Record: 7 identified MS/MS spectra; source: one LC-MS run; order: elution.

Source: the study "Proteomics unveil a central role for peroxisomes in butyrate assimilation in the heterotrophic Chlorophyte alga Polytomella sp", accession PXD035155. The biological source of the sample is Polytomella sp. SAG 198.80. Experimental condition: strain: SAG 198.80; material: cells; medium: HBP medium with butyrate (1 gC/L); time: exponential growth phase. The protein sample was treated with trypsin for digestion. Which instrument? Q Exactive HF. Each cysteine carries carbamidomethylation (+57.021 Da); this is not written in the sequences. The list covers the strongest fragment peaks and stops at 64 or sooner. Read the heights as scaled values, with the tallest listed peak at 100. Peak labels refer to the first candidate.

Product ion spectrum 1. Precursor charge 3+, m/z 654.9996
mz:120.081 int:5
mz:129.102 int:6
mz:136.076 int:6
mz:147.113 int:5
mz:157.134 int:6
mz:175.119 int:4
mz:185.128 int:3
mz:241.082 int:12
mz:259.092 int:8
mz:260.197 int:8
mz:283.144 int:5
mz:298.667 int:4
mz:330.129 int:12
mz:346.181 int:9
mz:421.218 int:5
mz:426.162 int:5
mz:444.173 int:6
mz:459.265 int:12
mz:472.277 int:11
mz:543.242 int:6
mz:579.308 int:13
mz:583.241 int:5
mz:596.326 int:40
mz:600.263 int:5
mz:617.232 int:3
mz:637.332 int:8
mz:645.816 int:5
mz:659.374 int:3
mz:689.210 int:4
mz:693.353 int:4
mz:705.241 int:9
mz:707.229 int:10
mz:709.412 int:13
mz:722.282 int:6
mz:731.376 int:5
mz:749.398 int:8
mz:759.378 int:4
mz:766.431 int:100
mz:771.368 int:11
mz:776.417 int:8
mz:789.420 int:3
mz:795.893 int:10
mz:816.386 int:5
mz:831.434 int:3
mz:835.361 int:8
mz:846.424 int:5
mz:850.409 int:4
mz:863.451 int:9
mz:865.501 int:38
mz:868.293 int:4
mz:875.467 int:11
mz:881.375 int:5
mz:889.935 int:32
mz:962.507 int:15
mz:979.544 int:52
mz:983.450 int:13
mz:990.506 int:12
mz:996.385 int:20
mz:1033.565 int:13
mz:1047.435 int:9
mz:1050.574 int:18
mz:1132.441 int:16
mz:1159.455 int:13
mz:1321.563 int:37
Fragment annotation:
  129.102 y1-H2O
  147.113 y1
  157.134 a2
  185.128 b2
  260.197 y2
  637.332 y11^2+
  659.374 y6
  795.893 y14^2+
  846.424 b8
  889.935 y16^2+
Shortlist:
  ALSTAMDRVETESNPTLK (confidence 0.90)

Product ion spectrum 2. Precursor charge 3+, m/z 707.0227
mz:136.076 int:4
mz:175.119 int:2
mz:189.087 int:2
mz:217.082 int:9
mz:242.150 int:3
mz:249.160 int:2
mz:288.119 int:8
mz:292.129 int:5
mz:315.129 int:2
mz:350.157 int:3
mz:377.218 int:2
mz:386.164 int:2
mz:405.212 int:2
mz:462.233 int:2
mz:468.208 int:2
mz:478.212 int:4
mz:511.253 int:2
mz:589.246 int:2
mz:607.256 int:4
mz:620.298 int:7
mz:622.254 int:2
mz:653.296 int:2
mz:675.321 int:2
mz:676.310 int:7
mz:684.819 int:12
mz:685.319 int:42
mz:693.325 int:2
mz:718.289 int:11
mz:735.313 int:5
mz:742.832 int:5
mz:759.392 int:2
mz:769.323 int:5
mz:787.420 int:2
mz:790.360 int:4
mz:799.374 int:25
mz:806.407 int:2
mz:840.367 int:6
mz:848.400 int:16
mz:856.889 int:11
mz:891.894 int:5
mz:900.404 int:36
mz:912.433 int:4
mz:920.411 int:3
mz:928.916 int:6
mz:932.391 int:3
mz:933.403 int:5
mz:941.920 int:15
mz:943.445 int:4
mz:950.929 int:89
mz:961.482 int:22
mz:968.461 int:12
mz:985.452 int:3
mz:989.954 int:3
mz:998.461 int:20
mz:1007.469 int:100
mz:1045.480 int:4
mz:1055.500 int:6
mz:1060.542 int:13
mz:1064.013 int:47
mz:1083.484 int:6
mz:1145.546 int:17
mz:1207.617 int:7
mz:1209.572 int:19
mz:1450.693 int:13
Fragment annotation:
  242.150 b3
  350.157 y3
  468.208 b5-NH3
  478.212 y5
  589.246 y6-H2O
  607.256 y6
  718.289 y7-NH3
  735.313 y7
  848.400 y8
  912.433 b10
  961.482 y9
  1060.542 y10
  1207.617 y11
  1450.693 y14
Shortlist:
  VAAENALGGEFVLIQEGAHGH (confidence 0.99)

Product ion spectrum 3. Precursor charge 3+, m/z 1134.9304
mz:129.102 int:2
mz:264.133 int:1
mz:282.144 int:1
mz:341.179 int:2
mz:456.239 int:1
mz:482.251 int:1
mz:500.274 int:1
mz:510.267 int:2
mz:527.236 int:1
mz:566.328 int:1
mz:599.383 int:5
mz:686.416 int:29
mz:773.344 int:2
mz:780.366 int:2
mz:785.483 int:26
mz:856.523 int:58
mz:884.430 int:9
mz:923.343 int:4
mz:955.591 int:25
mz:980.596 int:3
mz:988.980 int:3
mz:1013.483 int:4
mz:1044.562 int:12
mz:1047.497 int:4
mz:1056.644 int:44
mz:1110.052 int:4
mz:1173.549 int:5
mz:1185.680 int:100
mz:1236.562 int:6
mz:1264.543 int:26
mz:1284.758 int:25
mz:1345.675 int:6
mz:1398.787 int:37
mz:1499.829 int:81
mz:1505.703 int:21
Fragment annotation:
  510.267 internal PPFPA
  566.328 b5-NH3
  599.383 y5
  686.416 y6
  785.483 y7
  856.523 y8
  955.591 y9
  1056.644 y10
  1185.680 y11
  1284.758 y12
  1345.675 b13
  1398.787 y13
  1499.829 y14
  1505.703 b14
Shortlist:
  LKPPFPAGM(ox)GLYGCPTTVTNVETVAVSPTILR (confidence 0.90)

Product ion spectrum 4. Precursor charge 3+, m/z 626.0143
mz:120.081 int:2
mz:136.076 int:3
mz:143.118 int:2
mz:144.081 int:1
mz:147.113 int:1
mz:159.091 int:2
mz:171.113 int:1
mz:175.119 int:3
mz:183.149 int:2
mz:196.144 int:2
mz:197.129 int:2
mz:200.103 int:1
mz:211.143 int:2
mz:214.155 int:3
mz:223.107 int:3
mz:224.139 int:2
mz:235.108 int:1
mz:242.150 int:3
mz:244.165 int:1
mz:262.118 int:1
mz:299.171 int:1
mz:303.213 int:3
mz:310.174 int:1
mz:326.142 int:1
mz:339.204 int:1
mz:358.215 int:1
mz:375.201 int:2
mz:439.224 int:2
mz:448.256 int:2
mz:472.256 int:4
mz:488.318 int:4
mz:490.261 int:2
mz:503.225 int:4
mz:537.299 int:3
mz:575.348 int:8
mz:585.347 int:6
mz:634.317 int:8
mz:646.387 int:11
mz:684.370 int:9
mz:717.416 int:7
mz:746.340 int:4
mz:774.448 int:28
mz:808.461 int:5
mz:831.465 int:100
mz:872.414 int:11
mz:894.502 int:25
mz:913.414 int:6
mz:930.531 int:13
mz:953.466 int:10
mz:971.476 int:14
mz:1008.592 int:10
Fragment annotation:
  136.076 Imm-Y
  143.118 internal AV-CO
  171.113 internal AV
  175.119 y1
  200.103 internal QA
  223.107 a2
  242.150 internal IAG
  299.171 internal AGAV
  488.318 y4
  503.225 b5-H2O
  575.348 y5
  634.317 b6
  646.387 y6
  717.416 y7
  774.448 y8
  831.465 y9
  930.531 y10
Shortlist:
  SYQAALIAGAVGGAASSLIR (confidence 0.90)

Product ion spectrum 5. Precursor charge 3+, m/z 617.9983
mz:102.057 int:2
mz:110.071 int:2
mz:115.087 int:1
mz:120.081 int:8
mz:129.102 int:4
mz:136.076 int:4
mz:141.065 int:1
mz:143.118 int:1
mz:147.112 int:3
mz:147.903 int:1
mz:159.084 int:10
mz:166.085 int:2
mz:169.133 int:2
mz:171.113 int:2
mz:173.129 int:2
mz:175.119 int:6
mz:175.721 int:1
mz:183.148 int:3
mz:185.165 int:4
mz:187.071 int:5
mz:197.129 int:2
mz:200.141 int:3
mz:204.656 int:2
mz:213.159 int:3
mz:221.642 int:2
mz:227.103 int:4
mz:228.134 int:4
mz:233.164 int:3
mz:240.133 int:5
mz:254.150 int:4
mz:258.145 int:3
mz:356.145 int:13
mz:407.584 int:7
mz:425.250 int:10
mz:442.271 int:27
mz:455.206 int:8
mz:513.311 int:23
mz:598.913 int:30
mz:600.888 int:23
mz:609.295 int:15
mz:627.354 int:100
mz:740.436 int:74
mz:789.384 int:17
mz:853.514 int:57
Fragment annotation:
  143.118 internal VA-CO
  171.113 internal VA
  175.119 y1
  187.071 b2
  221.642 y4^2+
  227.103 internal PE
  228.134 internal LN
  240.133 internal VAS-H2O
  258.145 internal VAS
  356.145 internal PEE
  425.250 y4-NH3
  442.271 y4
  513.311 y5
  627.354 y6
  740.436 y7
  853.514 y8
Shortlist:
  GESPEEVASILLNAPGLR (confidence 0.90)

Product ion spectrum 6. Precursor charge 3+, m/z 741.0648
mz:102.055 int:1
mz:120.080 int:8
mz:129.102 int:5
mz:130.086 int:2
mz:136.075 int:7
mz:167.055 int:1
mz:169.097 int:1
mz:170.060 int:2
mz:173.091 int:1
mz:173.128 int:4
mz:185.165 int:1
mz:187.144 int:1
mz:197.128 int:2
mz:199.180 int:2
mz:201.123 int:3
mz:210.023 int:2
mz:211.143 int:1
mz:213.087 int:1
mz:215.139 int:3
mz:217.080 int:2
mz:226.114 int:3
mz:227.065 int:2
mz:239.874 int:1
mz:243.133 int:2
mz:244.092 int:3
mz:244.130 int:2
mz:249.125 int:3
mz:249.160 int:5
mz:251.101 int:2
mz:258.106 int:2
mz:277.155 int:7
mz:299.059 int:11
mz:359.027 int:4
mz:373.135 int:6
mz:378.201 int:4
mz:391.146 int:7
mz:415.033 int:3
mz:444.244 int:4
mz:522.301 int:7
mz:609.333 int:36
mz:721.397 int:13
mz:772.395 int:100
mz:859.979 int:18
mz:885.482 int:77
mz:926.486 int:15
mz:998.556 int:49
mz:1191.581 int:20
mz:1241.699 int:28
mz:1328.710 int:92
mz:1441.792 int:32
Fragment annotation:
  136.075 Imm-Y
  173.128 internal LS-CO
  187.144 internal TL-CO
  197.128 internal TL-H2O
  201.123 internal LS
  215.139 internal TL
  217.080 internal DT
  249.160 internal LY-CO
  251.101 internal YS
  277.155 internal LY
  373.135 b4-H2O
  378.201 internal TLY
  391.146 b4
  444.244 internal LSDK
  522.301 y4
  609.333 y5
  721.397 y12^2+
  772.395 y6
  885.482 y7
  998.556 y8
  1241.699 y10
  1328.710 y11
  1441.792 y12
Shortlist:
  SSDTLYLLSDKLIYSYLAR (confidence 0.99)

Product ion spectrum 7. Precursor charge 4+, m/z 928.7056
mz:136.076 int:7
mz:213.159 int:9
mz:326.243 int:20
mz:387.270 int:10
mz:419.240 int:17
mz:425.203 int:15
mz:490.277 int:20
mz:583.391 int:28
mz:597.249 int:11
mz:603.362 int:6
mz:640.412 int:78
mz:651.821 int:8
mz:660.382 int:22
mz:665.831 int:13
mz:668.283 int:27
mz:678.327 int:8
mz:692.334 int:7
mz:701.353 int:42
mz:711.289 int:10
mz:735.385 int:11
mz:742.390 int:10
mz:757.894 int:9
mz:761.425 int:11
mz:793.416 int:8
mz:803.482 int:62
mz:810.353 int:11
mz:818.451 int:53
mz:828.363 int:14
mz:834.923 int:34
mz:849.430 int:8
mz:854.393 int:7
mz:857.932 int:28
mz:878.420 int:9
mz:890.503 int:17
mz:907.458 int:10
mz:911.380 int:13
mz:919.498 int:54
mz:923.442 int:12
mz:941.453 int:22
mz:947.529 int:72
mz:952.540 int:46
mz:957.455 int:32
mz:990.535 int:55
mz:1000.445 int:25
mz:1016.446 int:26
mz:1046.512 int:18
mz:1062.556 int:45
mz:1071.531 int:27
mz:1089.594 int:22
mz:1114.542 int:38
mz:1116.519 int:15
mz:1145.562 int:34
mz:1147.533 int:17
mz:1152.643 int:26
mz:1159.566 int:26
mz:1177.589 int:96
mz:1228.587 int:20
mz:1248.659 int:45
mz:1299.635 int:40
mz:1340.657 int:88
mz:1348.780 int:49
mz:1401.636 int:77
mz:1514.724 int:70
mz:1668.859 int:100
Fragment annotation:
  136.076 Imm-Y
  213.159 internal VL
  387.270 y3
  583.391 y5
  640.412 y6
  665.831 b12^2+
  701.353 b13^2+
  757.894 b14^2+
  793.416 b15^2+
  803.482 y7
  849.430 b16-NH3^2+
  857.932 b16^2+
  890.503 y8
  907.458 b17^2+
  941.453 b26^3+
  947.529 y9
  957.455 b8-H2O
  1046.512 b9
  1062.556 y10
  1145.562 b10
  1147.533 y21-NH3^2+
  1159.566 y11-H2O
  1177.589 y11
  1340.657 y12
Shortlist:
  KDPVKDYEAVANAIAEVLDNSEYDDGSYGPVLVR (confidence 0.99)